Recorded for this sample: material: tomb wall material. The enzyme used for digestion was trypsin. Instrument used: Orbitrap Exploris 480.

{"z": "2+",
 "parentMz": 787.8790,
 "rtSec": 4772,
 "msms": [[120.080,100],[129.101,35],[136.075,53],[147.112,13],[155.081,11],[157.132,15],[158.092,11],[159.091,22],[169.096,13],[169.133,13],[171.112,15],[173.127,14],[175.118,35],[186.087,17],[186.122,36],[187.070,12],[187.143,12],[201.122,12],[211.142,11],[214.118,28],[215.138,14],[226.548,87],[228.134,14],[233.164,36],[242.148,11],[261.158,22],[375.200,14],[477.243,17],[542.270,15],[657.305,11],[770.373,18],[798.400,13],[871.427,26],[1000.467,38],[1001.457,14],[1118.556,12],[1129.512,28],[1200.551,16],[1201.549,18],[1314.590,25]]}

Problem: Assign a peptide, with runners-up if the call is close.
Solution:
  FLNAEETLDFYGR 99%

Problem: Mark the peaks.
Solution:
120.080	imm(F)
136.075	imm(Y)
158.092	y1-NH3
175.118	y1
186.087	int(NA)
187.143	int(TL-CO)
215.138	int(TL)
228.134	int(LN)
233.164	a2
261.158	b2
375.200	b3
542.270	y4
770.373	y6
871.427	y7
1000.467	y8
1129.512	y9
1200.551	y10
1201.549	y10 M+1
1314.590	y11

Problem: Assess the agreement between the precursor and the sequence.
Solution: We calculate m/z 787.8779, so the error is +1.4 ppm.

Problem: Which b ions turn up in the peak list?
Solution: b2 and b3.

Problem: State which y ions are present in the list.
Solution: y1, y4, y6, y7, y8, y9, y10 and y11.

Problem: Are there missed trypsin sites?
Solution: No.